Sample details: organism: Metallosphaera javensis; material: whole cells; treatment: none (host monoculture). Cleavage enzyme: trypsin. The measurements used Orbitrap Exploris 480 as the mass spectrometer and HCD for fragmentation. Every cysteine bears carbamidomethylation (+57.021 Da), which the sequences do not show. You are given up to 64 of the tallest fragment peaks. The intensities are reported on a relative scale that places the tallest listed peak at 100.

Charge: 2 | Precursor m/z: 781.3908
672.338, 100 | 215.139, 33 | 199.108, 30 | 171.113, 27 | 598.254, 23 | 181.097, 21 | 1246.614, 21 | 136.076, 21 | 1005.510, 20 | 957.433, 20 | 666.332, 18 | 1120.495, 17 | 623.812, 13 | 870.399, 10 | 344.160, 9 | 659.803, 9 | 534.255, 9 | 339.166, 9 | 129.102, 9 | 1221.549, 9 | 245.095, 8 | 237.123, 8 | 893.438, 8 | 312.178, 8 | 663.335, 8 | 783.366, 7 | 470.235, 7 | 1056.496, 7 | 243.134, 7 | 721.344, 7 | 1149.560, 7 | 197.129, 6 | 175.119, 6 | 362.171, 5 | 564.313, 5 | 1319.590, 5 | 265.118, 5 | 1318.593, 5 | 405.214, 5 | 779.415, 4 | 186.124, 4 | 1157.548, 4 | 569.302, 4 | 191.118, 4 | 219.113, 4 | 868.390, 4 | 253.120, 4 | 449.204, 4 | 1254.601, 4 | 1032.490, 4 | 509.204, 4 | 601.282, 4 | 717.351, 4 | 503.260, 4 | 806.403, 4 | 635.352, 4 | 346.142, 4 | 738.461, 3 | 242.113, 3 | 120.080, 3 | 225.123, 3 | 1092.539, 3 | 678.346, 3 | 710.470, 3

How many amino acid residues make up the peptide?
It has 14 residues.

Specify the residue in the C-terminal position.
Arginine, written R.

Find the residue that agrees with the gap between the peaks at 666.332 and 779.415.
The gap is 113.083, which matches leucine or isoleucine (L/I), residue mass 113.084.

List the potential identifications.
AFPPGSPEIPQEHR, very high, 99%

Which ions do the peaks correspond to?
immonium F = 120.080; y1 = 175.119; a2 = 191.118; b2 = 219.113; internal PGS = 242.113; y2 = 312.178; internal PPGS = 339.166; b5 = 470.235; y8++ = 503.260; y11++ = 623.812; y12-H2O++ = 663.335; y5 = 666.332; y12++ = 672.338; y6 = 779.415; b8 = 783.366; y8 = 1005.510; y9 = 1092.539; y10 = 1149.560; y11 = 1246.614
Probably mixed in: ELPTYSSGKPM(+15.99)TYA [z=2] - b2 = 243.134; y2 = 253.120; y5 = 598.254; y8 = 870.399; y9 = 957.433; y10 = 1120.495; y11 = 1221.549; y12 = 1318.593